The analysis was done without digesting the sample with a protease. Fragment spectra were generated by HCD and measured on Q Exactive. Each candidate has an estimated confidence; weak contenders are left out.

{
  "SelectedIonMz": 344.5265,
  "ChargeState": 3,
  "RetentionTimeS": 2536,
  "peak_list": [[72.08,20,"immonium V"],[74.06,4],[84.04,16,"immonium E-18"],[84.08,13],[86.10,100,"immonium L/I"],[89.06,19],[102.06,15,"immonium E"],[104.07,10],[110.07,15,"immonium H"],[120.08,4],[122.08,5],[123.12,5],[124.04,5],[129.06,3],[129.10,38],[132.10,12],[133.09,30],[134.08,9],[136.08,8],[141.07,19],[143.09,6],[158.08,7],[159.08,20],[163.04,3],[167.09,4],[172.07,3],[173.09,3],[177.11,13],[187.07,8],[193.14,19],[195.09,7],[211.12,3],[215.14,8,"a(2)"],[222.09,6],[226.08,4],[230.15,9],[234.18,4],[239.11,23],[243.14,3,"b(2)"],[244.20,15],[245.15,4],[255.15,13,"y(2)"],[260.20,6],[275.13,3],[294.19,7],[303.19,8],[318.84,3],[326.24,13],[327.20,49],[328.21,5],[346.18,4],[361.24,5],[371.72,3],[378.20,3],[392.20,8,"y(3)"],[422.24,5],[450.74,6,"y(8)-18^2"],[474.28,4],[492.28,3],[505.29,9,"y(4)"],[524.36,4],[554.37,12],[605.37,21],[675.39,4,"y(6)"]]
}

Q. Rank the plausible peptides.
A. LENGIIHHV
Probability: 0.99
Other possibilities: none

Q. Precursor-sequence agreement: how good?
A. Taking 344.5259 as the calculated m/z, the error equals +1.6 ppm.